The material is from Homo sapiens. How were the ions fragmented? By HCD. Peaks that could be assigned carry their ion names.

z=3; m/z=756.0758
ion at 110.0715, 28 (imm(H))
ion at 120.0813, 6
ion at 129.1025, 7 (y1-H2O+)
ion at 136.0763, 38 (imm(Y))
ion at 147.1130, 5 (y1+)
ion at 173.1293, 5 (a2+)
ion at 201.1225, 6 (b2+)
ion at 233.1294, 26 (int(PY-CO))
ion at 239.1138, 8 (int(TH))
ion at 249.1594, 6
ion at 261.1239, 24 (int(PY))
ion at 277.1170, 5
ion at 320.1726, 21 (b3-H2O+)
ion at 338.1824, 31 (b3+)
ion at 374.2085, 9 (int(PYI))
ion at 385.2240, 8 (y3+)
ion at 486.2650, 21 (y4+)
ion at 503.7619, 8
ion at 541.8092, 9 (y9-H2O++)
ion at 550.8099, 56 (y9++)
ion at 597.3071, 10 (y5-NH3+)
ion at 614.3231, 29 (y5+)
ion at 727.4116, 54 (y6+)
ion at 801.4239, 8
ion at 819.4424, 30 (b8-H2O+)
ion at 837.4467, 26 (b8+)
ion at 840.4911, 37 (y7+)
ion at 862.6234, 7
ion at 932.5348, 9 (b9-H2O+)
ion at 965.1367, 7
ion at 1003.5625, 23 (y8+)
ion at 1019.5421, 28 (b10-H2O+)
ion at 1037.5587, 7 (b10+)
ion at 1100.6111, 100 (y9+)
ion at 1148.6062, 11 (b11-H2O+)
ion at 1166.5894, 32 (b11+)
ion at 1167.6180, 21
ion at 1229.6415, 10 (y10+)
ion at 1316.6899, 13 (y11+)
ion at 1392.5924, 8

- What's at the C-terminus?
  Lysine (K).

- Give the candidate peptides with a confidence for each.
  SLHPTVTTISEPYIIQTHTK [0.99]